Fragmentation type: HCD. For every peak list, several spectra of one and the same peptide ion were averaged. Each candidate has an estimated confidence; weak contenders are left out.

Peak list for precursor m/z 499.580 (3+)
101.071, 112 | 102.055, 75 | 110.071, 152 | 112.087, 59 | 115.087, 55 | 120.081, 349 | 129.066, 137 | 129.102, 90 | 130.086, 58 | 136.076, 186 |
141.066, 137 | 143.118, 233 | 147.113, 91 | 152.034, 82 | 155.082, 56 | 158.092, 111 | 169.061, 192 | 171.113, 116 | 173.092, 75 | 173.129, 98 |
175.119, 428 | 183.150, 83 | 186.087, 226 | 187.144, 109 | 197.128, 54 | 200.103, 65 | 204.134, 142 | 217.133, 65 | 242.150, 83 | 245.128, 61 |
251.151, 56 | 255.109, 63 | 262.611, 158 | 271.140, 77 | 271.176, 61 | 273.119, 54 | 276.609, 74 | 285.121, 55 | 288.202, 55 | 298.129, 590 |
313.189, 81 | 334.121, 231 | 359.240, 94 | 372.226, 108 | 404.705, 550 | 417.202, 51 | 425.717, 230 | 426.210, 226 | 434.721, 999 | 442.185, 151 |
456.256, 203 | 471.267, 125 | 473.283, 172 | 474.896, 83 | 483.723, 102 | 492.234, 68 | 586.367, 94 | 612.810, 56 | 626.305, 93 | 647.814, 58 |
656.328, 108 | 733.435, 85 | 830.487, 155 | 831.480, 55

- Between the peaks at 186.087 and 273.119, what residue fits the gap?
  The match is serine (S): gap 87.032, residue mass 87.032.

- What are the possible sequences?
  GQSLQDPFLNALR, carrying a potassium ion in place of a proton (+37.956 Da) at an undetermined site
Probability: 99%
Next best: none

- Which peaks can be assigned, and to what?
  175.119 = y1, 120.081 = immonium F, 186.087 = b2, 456.256 = y4-NH3, 169.061 = b2-NH3, 473.283 = y4, 830.487 = y7, 101.071 = immonium Q, 158.092 = a2, 656.328 = y11++, 483.723 = y8-NH3++, 586.367 = y5, 359.240 = y3, 733.435 = y6, 492.234 = y8++, 255.109 = b3-H2O, 271.176 = y2-NH3, 112.087 = immonium R-NH3, 647.814 = y11-NH3++, 612.810 = y10++, 288.202 = y2, 831.480 = y7 isotope, 273.119 = b3

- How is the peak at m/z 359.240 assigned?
  m/z 359.240 is due to y3, that is, the last 3 residues (ALR), charge 1+.